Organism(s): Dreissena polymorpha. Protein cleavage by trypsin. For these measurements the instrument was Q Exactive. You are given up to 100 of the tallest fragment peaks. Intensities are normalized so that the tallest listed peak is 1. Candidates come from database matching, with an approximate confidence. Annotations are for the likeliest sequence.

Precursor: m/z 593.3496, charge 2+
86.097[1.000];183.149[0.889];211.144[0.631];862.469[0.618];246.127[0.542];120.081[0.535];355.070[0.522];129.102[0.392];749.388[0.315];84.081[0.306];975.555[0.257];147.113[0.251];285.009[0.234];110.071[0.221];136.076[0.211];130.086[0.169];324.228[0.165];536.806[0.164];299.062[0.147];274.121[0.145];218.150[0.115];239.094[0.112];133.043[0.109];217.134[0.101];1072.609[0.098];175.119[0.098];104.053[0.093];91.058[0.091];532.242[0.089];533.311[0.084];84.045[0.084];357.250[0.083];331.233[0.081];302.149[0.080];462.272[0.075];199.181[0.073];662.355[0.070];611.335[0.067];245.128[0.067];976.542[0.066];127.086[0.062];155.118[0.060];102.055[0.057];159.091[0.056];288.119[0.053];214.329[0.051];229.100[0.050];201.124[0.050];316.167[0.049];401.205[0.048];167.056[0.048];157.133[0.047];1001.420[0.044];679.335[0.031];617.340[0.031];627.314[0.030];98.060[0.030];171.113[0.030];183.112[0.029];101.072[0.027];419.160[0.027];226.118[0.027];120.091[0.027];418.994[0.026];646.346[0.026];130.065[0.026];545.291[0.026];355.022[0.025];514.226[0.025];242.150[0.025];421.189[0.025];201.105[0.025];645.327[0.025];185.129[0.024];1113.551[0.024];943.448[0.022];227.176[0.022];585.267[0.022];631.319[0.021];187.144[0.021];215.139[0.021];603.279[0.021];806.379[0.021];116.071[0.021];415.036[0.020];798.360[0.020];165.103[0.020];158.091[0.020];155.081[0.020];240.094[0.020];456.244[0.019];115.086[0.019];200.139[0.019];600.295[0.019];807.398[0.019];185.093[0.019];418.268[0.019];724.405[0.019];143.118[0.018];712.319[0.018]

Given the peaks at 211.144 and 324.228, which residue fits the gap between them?
The gap amounts to 113.084; the matching residue is leucine or isoleucine (L/I) at residue mass 113.084.

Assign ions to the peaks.
y1 +K	147.113
y2 +A	218.150
y3 +L	331.233
y4 +M	462.272
y5 +A	533.311
y6 +E	662.355
y7 +S	749.388
y8 +L	862.469
y9 +I	975.555
y10 +P	1072.609
y10(2+)	536.806
b2 +IP	211.144
b3 +I	324.228
y1-18	129.102
y1-17	130.086
y2-18	200.139
y2-17	201.124
y6-17	645.327
a2	183.149
internal-LA-28	157.133
internal-LA	185.129
internal-IL-28	199.181
internal-IL	227.176
internal-SEA	288.119
internal-AML	316.167
internal-LSEA	401.205
internal-SEAM	419.160
internal-PILSEA	611.335
immonium E-18	84.045
immonium K-17	84.081
immonium L/I	86.097
immonium E	102.055
immonium M	104.053

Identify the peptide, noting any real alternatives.
IPILSEAMLAK [confident]

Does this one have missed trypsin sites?
None.

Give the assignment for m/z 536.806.
m/z 536.806 is due to y10(2+), that is, the last 10 residues (PILSEAMLAK), charge 2+.

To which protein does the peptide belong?
DUF4773 domain-containing protein (DPMN_181113, A0A9D4DBQ6), residues 219 to 229.